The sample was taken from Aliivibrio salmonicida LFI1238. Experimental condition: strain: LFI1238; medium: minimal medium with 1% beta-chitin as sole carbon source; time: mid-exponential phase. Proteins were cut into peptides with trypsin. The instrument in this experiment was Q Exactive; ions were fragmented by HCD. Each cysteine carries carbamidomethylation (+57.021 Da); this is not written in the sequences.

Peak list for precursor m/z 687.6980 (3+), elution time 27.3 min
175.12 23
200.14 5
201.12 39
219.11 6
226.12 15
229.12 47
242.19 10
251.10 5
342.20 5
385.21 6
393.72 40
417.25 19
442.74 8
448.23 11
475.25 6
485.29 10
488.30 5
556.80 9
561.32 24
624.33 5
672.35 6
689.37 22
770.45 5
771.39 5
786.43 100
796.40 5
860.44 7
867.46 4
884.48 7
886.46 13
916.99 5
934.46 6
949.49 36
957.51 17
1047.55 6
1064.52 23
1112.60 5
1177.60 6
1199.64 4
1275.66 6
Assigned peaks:
175.12  y1+
201.12  a2+
226.12  internal PQ
229.12  b2+
242.19  internal LK
342.20  b3+
385.21  y6-NH3++
393.72  y6++
442.74  b8++
448.23  y3+
475.25  y7++
556.80  b10++
561.32  y4+
624.33  b6-H2O+
672.35  y5-NH3+
689.37  y5+
786.43  y6+
796.40  y13++
860.44  y14++
867.46  b8-NH3+
884.48  b8+
916.99  y15++
949.49  y7+
1064.52  y8+
1112.60  b10+
1177.60  y9+
1275.66  b11+
First choice: VELKGDKNIDYPQLCIR
Estimated confidence: secure, 99%
Alternative assignments: none found
Formula: C90H149N25O28S; Mass error: -0.1 ppm; Share of listed intensity explained: 82%; Bonds covered: 11 of 16; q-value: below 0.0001